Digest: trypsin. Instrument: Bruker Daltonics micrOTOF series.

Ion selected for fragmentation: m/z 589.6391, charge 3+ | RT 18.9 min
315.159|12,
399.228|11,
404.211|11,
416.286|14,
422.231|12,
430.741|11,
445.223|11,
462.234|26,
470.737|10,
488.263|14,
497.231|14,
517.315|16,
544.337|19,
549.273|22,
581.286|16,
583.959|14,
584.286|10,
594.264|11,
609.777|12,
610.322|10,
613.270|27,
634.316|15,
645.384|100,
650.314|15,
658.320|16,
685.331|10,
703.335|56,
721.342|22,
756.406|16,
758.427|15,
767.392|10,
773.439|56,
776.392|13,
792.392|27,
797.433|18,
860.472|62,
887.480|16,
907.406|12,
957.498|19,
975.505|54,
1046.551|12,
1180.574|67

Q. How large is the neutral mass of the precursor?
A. That works out to 1765.895 Da: (m/z − 1.00728) × 3.

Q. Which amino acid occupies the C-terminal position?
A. Lysine, symbol K.

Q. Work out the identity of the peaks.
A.
- 315.16: b3
- 416.29: y4
- 422.23: y8-NH3²⁺
- 430.74: y8²⁺
- 462.23: b4
- 488.26: y9²⁺
- 544.34: y5
- 549.27: b5
- 583.96: parent-NH3³⁺
- 645.38: y6
- 650.31: b6
- 703.34: b7-H2O
- 721.34: b7
- 756.41: y7-NH3
- 767.39: y15-H2O²⁺
- 773.44: y7
- 776.39: y15²⁺
- 792.39: b8
- 860.47: y8
- 907.41: b9
- 957.50: y9-H2O
- 975.51: y9
- 1046.55: y10

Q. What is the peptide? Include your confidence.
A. SQVFSTAADSQTQVGIK, probability 99%

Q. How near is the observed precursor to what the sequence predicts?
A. Referenced to the computed m/z of 589.6355, the error is +6.1 ppm.